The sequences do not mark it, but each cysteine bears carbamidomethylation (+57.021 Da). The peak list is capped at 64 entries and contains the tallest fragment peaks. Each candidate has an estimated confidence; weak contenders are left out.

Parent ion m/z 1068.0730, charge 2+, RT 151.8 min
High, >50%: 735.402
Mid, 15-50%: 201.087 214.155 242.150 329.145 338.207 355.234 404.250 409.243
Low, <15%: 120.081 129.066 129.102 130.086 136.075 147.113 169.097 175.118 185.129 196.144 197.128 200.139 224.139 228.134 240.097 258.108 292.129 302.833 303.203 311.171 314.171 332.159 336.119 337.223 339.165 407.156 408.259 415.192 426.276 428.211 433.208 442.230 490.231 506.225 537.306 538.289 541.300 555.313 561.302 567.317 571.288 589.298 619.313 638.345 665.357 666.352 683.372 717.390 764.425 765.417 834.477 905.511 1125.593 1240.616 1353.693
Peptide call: QLLAEQVLDGYAVPAYTGVK [very high, 99%]
PTMs: none; Monoisotopic mass: 2134.1310 Da; Mass error: +0.2 ppm; Protein: Nickel/di-oligopepetide ABC transporter, substrate-binding protein (yntA, B4EXB5); Protein's organism: Proteus mirabilis; Order not fixed by the main ion series: Q1-L2, A4-E5, G10-Y11, G18-V19
Matched peaks:
y1: 147.11
y3: 303.20
y4: 404.25
y5: 567.32
y6: 638.35
y7: 735.40
y8: 834.48
y9: 905.51
y11: 1125.59
y12: 1240.62
y13: 1353.69
b2: 242.15
b3: 355.23
b5: 555.31
b6: 683.37
y1-18: 129.10
y1-17: 130.09
y7-18: 717.39
b2-18: 224.14
b3-18: 337.22
b3-17: 338.21
b4-18: 408.26
b4-17: 409.24
b5-18: 537.31
b5-17: 538.29
b6-18: 665.36
b7-18: 764.43
b7-17: 765.42
a2: 214.16
PA internal: 169.10
LA internal: 185.13
VP internal: 197.13
QV-28 internal: 200.14
AE internal: 201.09
QV internal: 228.13
EQ-18 internal: 240.10
EQ internal: 258.11
GYA internal: 292.13
LAE internal: 314.17
AEQ internal: 329.15
PAY internal: 332.16
DGY internal: 336.12
DGYA internal: 407.16
AEQV internal: 428.21
PAYT internal: 433.21
LAEQ internal: 442.23
PAYTG internal: 490.23
PAYTGV internal: 589.30
imm Y: 136.08

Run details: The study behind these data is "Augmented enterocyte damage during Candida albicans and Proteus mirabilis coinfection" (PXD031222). The study covers Candida albicans and Proteus mirabilis HI4320. Conditions of this sample: strain: HI4320; medium: KBM cell culture medium; treatment: none (unconditioned medium); time: 5 h. The protease here was trypsin. Instrument of acquisition: Q Exactive HF.